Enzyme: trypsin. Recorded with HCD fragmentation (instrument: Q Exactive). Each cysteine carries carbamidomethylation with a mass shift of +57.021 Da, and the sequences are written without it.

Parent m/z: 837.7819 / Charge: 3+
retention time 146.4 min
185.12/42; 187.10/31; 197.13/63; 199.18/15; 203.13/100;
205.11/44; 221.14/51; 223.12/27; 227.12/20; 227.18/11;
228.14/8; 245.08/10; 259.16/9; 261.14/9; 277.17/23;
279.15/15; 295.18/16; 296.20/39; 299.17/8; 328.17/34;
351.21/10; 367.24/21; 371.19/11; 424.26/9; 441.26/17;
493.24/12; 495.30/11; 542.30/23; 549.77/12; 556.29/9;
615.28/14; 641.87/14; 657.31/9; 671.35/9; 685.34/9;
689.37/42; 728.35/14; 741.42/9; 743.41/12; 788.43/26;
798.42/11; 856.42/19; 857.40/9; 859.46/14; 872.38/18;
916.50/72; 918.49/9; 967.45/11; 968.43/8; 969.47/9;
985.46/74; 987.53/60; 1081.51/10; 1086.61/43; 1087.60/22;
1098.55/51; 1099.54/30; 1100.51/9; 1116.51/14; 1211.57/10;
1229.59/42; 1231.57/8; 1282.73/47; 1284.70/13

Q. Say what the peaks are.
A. 227.12 y2 +AH, 328.17 y3 +T, 441.26 y4 +L, 542.30 y5 +T, 689.37 y6 +F, 788.43 y7 +V, 859.46 y8 +A, 916.50 y9 +G, 987.53 y10 +A, 1086.61 y11 +V, 1282.73 y13 +PV, 641.87 y13++, 227.18 b2 +IL, 657.31 b6, 728.35 b7 +A, 856.42 b8 +Q, 985.46 b9 +E, 1098.55 b10 +L, 1229.59 b11 +M, 671.35 y6-H2O, 967.45 b9-H2O, 968.43 b9-NH3, 1081.51 b10-NH3, 1211.57 b11-H2O, 199.18 a2, 197.13 internal PV, 228.14 internal VAG, 245.08 internal DE, 296.20 internal PVV, 299.17 internal VAGA, 371.19 internal QEL, 424.26 internal PVVAG, 495.30 internal PVVAGA

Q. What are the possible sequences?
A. ILDDEAAQELMPVVAGAVFTLTAH, probability 0.90

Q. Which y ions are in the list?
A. y2, y3, y4, y5, y6, y7, y8, y9, y10, y11 and y13.